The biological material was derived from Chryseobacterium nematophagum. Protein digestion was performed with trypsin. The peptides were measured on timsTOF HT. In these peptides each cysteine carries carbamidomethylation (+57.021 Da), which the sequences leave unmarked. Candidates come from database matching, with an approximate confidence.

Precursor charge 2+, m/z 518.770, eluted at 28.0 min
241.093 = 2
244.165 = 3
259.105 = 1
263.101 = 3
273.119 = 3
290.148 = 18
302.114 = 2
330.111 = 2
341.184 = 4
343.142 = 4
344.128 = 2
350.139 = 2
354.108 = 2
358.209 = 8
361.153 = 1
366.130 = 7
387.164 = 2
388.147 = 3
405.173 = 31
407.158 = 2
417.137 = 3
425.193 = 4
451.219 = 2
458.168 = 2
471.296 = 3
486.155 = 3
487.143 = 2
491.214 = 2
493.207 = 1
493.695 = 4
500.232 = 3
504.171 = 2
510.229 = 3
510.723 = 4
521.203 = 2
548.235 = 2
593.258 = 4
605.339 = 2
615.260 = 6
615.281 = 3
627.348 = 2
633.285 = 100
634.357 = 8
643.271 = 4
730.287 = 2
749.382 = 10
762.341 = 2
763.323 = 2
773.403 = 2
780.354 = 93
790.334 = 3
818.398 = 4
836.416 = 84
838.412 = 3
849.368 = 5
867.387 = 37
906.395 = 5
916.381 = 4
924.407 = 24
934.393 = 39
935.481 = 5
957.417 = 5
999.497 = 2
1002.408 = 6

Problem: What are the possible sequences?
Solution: TVSDYINPK (very high)

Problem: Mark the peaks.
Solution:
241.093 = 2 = ?
244.165 = 3 = y2+
259.105 = 1 = ?
263.101 = 3 = ?
273.119 = 3 = ?
290.148 = 18 = ?
302.114 = 2 = ?
330.111 = 2 = ?
341.184 = 4 = y3-NH3+
343.142 = 4 = ?
344.128 = 2 = ?
350.139 = 2 = ?
354.108 = 2 = ?
358.209 = 8 = y3+
361.153 = 1 = ?
366.130 = 7 = int(SDY)
387.164 = 2 = ?
388.147 = 3 = ?
405.173 = 31 = ?
407.158 = 2 = ?
417.137 = 3 = ?
425.193 = 4 = ?
451.219 = 2 = ?
458.168 = 2 = ?
471.296 = 3 = y4+
486.155 = 3 = ?
487.143 = 2 = ?
491.214 = 2 = ?
493.207 = 1 = ?
493.695 = 4 = ?
500.232 = 3 = ?
504.171 = 2 = ?
510.229 = 3 = ?
510.723 = 4 = ?
521.203 = 2 = ?
548.235 = 2 = b5-H2O+
593.258 = 4 = ?
605.339 = 2 = ?
615.260 = 6 = ?
615.281 = 3 = ?
627.348 = 2 = ?
633.285 = 100 = ?
634.357 = 8 = y5+
643.271 = 4 = ?
730.287 = 2 = ?
749.382 = 10 = y6+
762.341 = 2 = ?
763.323 = 2 = ?
773.403 = 2 = ?
780.354 = 93 = ?
790.334 = 3 = ?
818.398 = 4 = y7-H2O+
836.416 = 84 = y7+
838.412 = 3 = ?
849.368 = 5 = ?
867.387 = 37 = ?
906.395 = 5 = ?
916.381 = 4 = ?
924.407 = 24 = ?
934.393 = 39 = ?
935.481 = 5 = y8+
957.417 = 5 = ?
999.497 = 2 = ?
1002.408 = 6 = ?
Further peaks fit a co-eluting peptide: NGSFDIDDR, 2+, precursor 519.73. Ions: b3+ 259.105, y2+ 290.148, y3+ 405.173, b5+ 521.203, y5+ 633.285, y6+ 780.354, y7+ 867.387, y8+ 924.407